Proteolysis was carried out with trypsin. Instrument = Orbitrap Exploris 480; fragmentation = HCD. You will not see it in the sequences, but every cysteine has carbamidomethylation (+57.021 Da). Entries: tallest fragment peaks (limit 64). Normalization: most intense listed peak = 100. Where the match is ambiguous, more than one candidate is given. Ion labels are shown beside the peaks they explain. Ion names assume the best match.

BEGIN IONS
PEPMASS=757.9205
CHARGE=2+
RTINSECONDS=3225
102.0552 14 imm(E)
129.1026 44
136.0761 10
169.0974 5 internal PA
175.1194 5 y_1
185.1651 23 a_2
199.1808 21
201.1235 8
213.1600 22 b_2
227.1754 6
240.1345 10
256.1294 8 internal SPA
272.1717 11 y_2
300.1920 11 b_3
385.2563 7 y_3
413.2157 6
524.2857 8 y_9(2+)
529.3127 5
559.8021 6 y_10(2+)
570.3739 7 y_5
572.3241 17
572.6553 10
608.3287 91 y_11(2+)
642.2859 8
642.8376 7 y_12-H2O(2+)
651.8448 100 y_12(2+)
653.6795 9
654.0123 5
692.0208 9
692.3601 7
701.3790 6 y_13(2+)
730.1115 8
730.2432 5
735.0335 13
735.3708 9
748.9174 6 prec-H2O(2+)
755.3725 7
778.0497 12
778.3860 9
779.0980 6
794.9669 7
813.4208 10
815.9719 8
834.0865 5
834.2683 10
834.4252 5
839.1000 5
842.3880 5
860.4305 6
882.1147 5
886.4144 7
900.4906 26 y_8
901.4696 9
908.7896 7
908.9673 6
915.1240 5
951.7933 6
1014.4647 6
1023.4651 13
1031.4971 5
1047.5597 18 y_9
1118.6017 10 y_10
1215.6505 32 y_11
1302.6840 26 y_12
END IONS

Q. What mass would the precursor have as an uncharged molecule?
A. First m/z − 1.00728, then × 2: 1513.826 Da.

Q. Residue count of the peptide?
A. 14 residues long.

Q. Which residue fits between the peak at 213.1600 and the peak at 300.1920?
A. The observed gap, 87.0320, agrees with the residue mass of serine (S), 87.0320.

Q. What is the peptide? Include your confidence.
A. LVSPAFSNEGKLPR - confident, 99%

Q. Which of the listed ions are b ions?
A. b2 and b3.

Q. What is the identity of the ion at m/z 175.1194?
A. The ion observed at m/z 175.1194 is y_1. It represents the last residue (R), charge 1+.

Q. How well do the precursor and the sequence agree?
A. The error is +0.8 ppm relative to the theoretical m/z of 757.9199.